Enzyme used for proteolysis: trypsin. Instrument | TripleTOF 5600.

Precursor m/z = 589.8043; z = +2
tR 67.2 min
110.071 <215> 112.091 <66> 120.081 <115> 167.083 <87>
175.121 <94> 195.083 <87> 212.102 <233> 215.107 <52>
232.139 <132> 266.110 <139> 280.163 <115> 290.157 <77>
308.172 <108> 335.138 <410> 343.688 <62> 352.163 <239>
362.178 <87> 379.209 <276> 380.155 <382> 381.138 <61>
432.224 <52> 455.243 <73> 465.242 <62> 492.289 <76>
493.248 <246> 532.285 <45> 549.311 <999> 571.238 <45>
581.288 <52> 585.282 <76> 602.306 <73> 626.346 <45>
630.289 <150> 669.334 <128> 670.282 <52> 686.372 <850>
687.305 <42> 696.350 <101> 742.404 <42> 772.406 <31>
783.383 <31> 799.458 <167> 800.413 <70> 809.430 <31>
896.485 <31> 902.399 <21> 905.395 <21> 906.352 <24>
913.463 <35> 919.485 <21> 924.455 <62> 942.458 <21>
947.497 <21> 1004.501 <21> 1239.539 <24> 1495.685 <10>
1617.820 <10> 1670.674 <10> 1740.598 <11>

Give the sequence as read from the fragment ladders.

The 2+ precursor ion, m/z 589.8043, has neutral mass 1177.594 Da.

y series, read from the C-terminus, starting from water plus a proton (19.018):
y1 175.121: +156.103 = R
y2 232.139: +57.018 = G
y3 379.209: +147.070 = F
y4 492.289: +113.080 = L/I
y5 549.311: +57.022 = G
y6 686.372: +137.061 = H
y7 799.458: +113.086 = L/I
End of the y ladder to MH+: 379.14 = a stretch of undetermined residues

b ladder as read from the N-terminus, with a proton (1.007) as the base:
b 266.110: +265.103 = tentatively H + Q, order unknown
b 380.155: +114.045 = N
b 493.248: +113.093 = L/I
b 630.289: +137.041 = H
b 800.413: +170.124 = tentatively A + V, or G + L/I, order unknown
b 1004.501: +204.088 = tentatively F + G, order unknown
From the last b ion to the whole peptide (MH+, less water): 156.09 = R

That gives [gap 265.103]NLHGLFGR; these steps do not settle the rest. L = Leu or Ile.

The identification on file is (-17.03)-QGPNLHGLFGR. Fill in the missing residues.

- (-17.03)-QGP: calculated 265.106, observed 265.103
Total: 1177.599 Da calculated, 1177.594 Da from the precursor.

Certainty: confident
Fragment assignments:
- 549.311: y5
- 686.372: y6
- 380.155: b4
- 379.209: y3
- 493.248: b5
- 352.163: a4
- 212.102: int PN
- 110.071: Imm-H
- 799.458: y7
- 630.289: b6
- 266.110: b3
- 232.139: y2
- 669.334: y6-NH3
- 120.081: Imm-F
- 308.172: int LHG
- 175.121: y1
- 362.178: y3-NH3
- 492.289: y4
- 602.306: a6
- 800.413: b8
- 343.688: y6²⁺
- 465.242: b9-H2O²⁺
- 581.288: precursor-NH3²⁺
- 670.282: b7-NH3
- 532.285: y5-NH3
- 772.406: a8
- 783.383: b8-NH3
- 896.485: y8-NH3
- 1004.501: b10